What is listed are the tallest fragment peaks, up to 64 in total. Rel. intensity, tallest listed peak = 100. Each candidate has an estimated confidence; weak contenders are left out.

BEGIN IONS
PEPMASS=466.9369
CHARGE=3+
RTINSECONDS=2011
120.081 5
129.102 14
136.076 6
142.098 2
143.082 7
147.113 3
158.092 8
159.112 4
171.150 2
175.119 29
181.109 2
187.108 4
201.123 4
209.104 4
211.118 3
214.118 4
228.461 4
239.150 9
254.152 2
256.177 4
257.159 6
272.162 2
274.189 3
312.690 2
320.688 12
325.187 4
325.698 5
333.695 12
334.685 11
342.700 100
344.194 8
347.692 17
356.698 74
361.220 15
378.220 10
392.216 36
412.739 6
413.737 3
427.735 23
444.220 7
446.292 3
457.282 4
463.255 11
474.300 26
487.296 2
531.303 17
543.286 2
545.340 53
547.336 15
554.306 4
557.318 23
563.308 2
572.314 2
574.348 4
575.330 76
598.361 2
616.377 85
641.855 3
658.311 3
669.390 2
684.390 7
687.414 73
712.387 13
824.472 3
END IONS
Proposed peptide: VRFATHAAALSVR (high)
Modified residues: none
Precursor error: -0.2 ppm
Intensity explained: 74%
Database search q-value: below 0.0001
Protein match: Splicing factor, proline- and glutamine-rich (SFPQ, P23246)
Protein's organism: Homo sapiens
Measured neutral mass: 1397.789 Da
Matched peaks:
mz,ion
616.377,y6+
575.330,b5+
356.698,b6++
687.414,y7+
545.340,y5+
392.216,b7++
175.119,y1+
474.300,y4+
427.735,b8++
557.318,b5-H2O+
347.692,b6-H2O++
547.336,a5+
361.220,y3+
712.387,b6+
463.255,b9++
239.150,b2-NH3+
344.194,y3-NH3+
158.092,y1-NH3+
684.390,a6+
143.082,AA internal
412.739,y8++
257.159,y2-NH3+
120.081,b2-NH3++
187.108,SV internal
201.123,LS internal
209.104,HA internal
214.118,AAA internal
256.177,b2+
554.306,b11-H2O++
159.112,SV-CO internal
457.282,y4-NH3+
274.189,y2+
641.855,y12-NH3++
824.472,y8+
272.162,ALS internal
563.308,b11++
254.152,ALS-H2O internal
181.109,HA-CO internal
598.361,y6-H2O+
572.314,y11++
Probably mixed in: RETGVDLTKDNM(+15.99)ALQR (4+, m/z 466.49): b4+ 444.220, y4+ 487.296, b5+ 543.286, b6+ 658.311

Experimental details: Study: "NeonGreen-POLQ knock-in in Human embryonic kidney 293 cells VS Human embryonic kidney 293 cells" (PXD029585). Species sampled: Homo sapiens. Experimental condition: strain: HEK-293T; material: nuclear extract; extract: mNeonGreen-Trap immunoprecipitation. Proteolytic enzyme: trypsin. Spectra from Orbitrap Exploris 480, fragmentation method HCD.